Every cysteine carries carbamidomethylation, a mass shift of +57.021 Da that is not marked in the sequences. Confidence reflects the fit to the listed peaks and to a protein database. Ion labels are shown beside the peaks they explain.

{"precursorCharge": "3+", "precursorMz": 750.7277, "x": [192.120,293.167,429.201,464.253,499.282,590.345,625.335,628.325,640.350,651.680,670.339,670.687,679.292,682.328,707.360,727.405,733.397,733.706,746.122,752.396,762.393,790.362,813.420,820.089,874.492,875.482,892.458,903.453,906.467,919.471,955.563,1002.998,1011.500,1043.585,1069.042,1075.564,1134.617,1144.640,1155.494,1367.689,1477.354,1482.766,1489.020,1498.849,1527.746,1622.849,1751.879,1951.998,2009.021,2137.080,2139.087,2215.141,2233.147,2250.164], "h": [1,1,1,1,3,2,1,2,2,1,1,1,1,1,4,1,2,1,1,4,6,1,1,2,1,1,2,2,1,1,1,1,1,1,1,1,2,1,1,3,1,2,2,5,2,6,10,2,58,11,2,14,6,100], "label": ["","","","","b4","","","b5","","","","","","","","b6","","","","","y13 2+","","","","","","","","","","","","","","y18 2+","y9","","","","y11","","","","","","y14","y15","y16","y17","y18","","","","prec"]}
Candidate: LQGK[Lactyl]EVGVYEALKDDSWLK
Confidence: weak
Observed mass: 2249.161 Da

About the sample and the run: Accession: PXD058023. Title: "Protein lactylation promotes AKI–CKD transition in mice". Organism(s): Mus musculus. Experimental condition: material: kidney. Proteins were digested with trypsin. Instrument for these spectra: timsTOF Pro. Fragment peaks have been charge-reduced to 1+ wherever their charge could be determined.